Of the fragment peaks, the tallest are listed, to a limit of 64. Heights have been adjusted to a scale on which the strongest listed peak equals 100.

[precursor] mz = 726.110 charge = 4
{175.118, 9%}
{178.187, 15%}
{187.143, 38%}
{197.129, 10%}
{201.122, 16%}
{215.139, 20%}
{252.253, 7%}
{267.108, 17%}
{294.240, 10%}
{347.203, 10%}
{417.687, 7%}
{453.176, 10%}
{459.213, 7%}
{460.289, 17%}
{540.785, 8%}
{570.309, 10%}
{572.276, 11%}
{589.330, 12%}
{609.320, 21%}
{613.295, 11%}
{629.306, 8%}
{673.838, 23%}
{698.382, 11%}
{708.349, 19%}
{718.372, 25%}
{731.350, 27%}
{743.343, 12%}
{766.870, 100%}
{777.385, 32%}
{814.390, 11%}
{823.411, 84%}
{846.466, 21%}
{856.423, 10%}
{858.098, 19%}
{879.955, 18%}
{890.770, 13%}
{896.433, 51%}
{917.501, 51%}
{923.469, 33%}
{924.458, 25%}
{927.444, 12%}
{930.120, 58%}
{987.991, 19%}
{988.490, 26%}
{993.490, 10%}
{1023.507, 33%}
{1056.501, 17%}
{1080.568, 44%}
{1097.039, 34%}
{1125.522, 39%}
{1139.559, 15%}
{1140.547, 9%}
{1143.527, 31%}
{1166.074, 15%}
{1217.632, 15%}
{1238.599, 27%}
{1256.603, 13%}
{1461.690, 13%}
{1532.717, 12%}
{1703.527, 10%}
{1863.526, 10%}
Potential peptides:
#1 ITDLEHFAESLIADEHYAKEEIATR - very strong
Mods: none; Theoretical neutral mass: 2900.4192 Da; Matched intensity: 82%; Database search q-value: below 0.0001; Precursor neutral mass: 2900.411 Da
Matched peaks:
175.118  y1
347.203  y3
460.289  y4
589.330  y5
718.372  y6
846.466  y7
917.501  y8
1080.568  y9
540.785  y9^2
1217.632  y10
609.320  y10^2
673.838  y11^2
1461.690  y12
731.350  y12^2
1532.717  y13
766.870  y13^2
823.411  y14^2
879.955  y15^2
923.469  y16^2
987.991  y17^2
1023.507  y18^2
1097.039  y19^2
777.385  y20^3
858.098  y22^3
896.433  y23^3
930.120  y24^3
215.139  b2
856.423  b7
927.444  b8
1056.501  b9
1143.527  b10
572.276  b10^2
1256.603  b11
197.129  b2-H2O
1125.522  b10-H2O
1238.599  b11-H2O
187.143  a2
201.122  int(SL)
267.108  int(EH)
988.490  y17^2 13C

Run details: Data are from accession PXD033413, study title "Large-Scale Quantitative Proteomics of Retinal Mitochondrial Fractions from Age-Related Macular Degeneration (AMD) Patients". Taxon: Homo sapiens. Conditions of this sample: material: retinal pigment epithelium, organelle-enriched fraction; clinical group: early AMD (Minnesota Grading System stage 2). enzyme=trypsin. Analysis was carried out on Orbitrap Fusion Lumos.